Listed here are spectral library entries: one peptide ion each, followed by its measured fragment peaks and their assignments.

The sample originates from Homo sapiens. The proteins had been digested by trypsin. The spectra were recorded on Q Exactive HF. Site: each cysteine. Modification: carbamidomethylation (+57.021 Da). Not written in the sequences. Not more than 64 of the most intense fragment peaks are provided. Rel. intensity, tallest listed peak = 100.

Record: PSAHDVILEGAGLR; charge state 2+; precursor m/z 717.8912
```text
110.072/55 [immonium H]
115.845/5
120.081/5
129.103/17
136.076/7
147.114/6
157.097/6 [a2]
158.093/5 [y1-NH3]
167.082/10 [b2-H2O]
175.120/33 [y1]
181.109/8 [internal AH-CO]
185.093/10 [b2]
190.098/4
209.105/12 [internal AH]
238.119/11 [b3-H2O]
253.094/19 [internal HD]
256.129/7 [b3]
270.109/4
274.189/5
278.125/4 [internal SAH-H2O]
296.136/4 [internal SAH]
324.131/19 [internal AHD]
328.198/4 [y3-NH3]
332.231/9
345.226/4 [y3]
352.164/7 [internal HDV]
365.195/20 [a4]
393.191/15 [b4]
411.161/9 [internal SAHD]
423.199/5 [internal AHDV]
465.246/4 [internal HDVI]
473.285/28 [y5]
490.204/7 [b5-H2O]
508.217/36 [b5]
510.232/6
536.288/3
572.309/7
579.288/7 [a6]
589.270/4 [b6-H2O]
590.329/45 [y11 2+]
602.329/21 [y6]
607.286/19 [b6]
608.312/5
623.333/5
625.851/11 [y12 2+]
660.361/4 [y13-H2O 2+]
669.366/16 [y13 2+]
670.865/8
674.366/4
679.377/6
699.882/4
700.399/14
708.884/9 [precursor-H2O 2+]
709.870/10
715.413/51 [y7]
720.370/11 [b7]
828.498/71 [y8]
833.457/4 [b8]
927.566/62 [y9]
962.502/4 [b9]
1042.593/100 [y10]
1179.654/23 [y11]
1250.689/10 [y12]
1337.722/8 [y13]
```
Probability: 99%